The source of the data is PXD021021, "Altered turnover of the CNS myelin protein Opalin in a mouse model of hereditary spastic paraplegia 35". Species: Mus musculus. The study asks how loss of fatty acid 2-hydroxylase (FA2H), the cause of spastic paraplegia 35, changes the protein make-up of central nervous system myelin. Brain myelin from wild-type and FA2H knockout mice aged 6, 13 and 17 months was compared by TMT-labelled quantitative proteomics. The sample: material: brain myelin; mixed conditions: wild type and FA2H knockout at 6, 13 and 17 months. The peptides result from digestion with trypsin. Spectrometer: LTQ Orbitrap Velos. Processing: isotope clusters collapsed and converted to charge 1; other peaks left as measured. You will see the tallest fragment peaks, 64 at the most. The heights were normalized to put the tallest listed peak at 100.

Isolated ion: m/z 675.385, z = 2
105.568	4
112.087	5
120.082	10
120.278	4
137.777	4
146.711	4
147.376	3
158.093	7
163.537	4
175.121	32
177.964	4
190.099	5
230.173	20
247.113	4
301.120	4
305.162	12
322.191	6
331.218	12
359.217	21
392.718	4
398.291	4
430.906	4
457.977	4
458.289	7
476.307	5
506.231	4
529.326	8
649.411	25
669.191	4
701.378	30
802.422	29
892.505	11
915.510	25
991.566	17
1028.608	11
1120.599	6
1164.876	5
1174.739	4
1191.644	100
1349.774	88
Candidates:
1) [+229.1629]-EVAGDTIIFR (0.99)
Elemental formula: C58[13C]4H101N14[15N]O18 | Theoretical neutral mass: 1348.7554 Da | Bonds covered: 8 of 9 | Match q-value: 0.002 | Species: Mus musculus | Neutral mass: 1348.755 Da
Explained peaks: 112.087 -> immonium R-17, 120.082 -> immonium F, 158.093 -> y1-17, 175.121 -> y1, 230.173 -> tag ion, 305.162 -> y2-17, 322.191 -> y2, 331.218 -> a1, 359.217 -> b1, 458.289 -> b2, 529.326 -> b3, 649.411 -> y5, 701.378 -> b5, 802.422 -> b6, 892.505 -> y8, 915.510 -> b7, 991.566 -> y9, 1028.608 -> b8, 1349.774 -> parent